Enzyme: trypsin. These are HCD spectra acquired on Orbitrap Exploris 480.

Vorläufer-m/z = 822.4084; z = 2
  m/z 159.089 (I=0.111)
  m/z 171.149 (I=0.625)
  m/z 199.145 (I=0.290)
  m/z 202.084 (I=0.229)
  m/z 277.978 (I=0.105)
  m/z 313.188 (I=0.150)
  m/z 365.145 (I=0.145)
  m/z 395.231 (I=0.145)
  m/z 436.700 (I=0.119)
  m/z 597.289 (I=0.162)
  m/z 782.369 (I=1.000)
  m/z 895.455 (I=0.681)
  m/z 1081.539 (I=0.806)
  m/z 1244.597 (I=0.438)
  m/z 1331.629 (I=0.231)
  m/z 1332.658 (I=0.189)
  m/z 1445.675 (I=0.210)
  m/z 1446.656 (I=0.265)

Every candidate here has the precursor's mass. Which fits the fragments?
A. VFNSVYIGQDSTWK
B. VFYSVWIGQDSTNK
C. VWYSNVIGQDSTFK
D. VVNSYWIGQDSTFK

The answer is VVNSYWIGQDSTFK, option D. For the b and y ions, the match counts are 0 for A, 1 for B, 4 for C and 10 for D.

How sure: confident
Peaks accounted for: 395.23 (y3), 597.29 (y5), 782.37 (y7), 895.46 (y8), 1081.54 (y9), 1244.60 (y10), 1331.63 (y11), 1445.68 (y12), 199.15 (b2), 313.19 (b3), 171.15 (a2), 202.08 (int(NS)), 365.15 (int(NSY)), 159.09 (imm. W)